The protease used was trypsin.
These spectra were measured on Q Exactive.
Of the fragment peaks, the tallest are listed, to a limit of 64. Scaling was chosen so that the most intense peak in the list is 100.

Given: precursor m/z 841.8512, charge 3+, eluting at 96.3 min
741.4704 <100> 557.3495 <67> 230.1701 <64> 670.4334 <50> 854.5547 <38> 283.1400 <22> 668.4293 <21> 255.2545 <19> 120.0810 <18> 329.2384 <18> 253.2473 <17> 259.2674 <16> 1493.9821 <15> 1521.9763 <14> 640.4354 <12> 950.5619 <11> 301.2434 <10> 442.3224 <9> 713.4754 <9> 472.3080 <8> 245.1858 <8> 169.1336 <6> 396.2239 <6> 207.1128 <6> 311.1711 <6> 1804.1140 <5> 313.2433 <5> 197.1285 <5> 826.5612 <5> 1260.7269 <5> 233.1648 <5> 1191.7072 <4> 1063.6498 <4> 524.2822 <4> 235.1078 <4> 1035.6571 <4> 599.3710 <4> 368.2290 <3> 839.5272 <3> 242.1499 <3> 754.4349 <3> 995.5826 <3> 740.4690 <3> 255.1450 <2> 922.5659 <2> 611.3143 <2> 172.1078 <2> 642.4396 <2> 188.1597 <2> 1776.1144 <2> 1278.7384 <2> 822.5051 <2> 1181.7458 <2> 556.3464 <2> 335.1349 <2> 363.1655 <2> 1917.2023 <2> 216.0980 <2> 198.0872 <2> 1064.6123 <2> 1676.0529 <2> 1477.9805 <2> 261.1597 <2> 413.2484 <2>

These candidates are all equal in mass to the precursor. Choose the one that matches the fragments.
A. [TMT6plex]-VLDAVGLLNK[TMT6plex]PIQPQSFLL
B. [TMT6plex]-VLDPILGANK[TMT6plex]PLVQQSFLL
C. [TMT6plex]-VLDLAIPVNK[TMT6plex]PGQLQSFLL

C fits best. Matched b and y ions by option: 6 for A, 6 for B and 11 for C.

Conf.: confident, 99%
Fragment ions:
m/z 120.0810: immonium F
m/z 169.1336: int PV-CO
m/z 197.1285: int PV
m/z 198.0872: int QS-H2O
m/z 207.1128: int SF-CO
m/z 216.0980: int QS
m/z 230.1701: tag ion
m/z 233.1648: int FL-CO
m/z 235.1078: int SF
m/z 242.1499: int QL
m/z 245.1858: y2
m/z 261.1597: int FL
m/z 283.1400: int PGQ
m/z 301.2434: a1
m/z 311.1711: int PVN
m/z 329.2384: b1
m/z 363.1655: int QSF
m/z 396.2239: int PGQL
m/z 442.3224: b2
m/z 472.3080: int NK[TMT6plex]
m/z 524.2822: int PGQLQ
m/z 557.3495: b3
m/z 611.3143: int PGQLQS
m/z 642.4396: a4
m/z 668.4293: int PVNK[TMT6plex]
m/z 670.4334: b4
m/z 713.4754: a5
m/z 741.4704: b5
m/z 822.5051: int PVNK[TMT6plex]PG
m/z 826.5612: a6
m/z 854.5547: b6
m/z 1493.9821: a10
m/z 1521.9763: b10
m/z 1676.0529: b12
m/z 1776.1144: a13
m/z 1804.1140: b13
m/z 1917.2023: b14